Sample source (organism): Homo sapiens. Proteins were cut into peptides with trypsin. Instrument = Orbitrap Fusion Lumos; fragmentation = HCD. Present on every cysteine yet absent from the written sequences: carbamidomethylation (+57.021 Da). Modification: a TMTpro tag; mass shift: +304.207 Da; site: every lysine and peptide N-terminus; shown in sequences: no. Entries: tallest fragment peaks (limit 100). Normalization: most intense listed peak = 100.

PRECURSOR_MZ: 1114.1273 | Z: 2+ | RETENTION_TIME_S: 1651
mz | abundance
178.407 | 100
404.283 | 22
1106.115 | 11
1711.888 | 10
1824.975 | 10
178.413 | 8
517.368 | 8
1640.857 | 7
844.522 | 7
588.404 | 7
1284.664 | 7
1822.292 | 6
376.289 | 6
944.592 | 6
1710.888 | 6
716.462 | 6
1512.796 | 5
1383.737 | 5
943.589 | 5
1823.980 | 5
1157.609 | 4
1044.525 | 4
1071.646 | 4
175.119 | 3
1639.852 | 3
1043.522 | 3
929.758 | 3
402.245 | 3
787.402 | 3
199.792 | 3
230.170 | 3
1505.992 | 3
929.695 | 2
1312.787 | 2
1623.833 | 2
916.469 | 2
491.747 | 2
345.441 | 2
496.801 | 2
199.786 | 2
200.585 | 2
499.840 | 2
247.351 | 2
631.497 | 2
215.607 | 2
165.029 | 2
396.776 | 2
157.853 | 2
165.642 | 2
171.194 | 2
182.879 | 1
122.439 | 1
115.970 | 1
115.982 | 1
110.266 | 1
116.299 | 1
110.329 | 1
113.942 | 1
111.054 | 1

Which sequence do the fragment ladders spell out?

The neutral mass is 2226.240 Da for the 2+ precursor at m/z 1114.1273.

y series, C-terminal residue first, counted from water plus a proton (19.018):
y1 175.119: +156.101 = R
y3 402.245: +227.126 = tentatively A + R, or L/I + N, or Q + V, order unknown
y 787.402: +385.157 = residues not identified by this step
y 1043.522: +256.120 = perhaps Q + Q
y 1284.664: +241.142 = tentatively L/I + Q, order unknown
y 1383.737: +99.073 = V
y 1639.852: +256.115 = perhaps Q + Q
y 1710.888: +71.036 = A
y 1823.980: +113.092 = L/I
Mass difference, last y ion to MH+: 403.27 = V with the terminal +304.21

b ladder (N-terminus first), start = proton (1.007):
b1 404.283: +403.276 = V with the terminal +304.21
b2 517.368: +113.085 = L/I
b3 588.404: +71.036 = A
b4 716.462: +128.058 = Q
b5 844.522: +128.060 = Q
b6 943.589: +99.067 = V
b7 1071.646: +128.057 = Q
b9 1312.787: +241.141 = tentatively L/I + Q, order unknown

b 1071.646 plus y 1043.522 differs from the neutral mass plus two protons by 113.09 = L/I
b 1312.787 plus y 1043.522 differs from the neutral mass plus two protons by 128.05 = Q
b 1312.787 plus y 787.402 differs from the neutral mass plus two protons by 128.07 = Q

Sequence with mass gaps: VLAQQVQLQQ[385.157 Da][227.126 Da]R. Leu and Ile weigh the same, so both are written L.

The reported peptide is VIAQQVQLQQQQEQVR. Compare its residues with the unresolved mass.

385.157: QQE, 385.160 by calculation
227.126: QV, 227.127 by calculation
Whole peptide: calculated 2226.241 Da, measured 2226.240.

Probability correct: 0.99
Identified fragments:
175.119,y1
376.289,a1
402.245,y3
404.283,b1
517.368,b2
588.404,b3
716.462,b4
787.402,y6
844.522,b5
943.589,b6
1043.522,y8
1044.525,y8 13C
1071.646,b7
1284.664,y10
1312.787,b9
1383.737,y11
1639.852,y13
1710.888,y14
1711.888,y14 13C
1823.980,y15
1824.975,y15 13C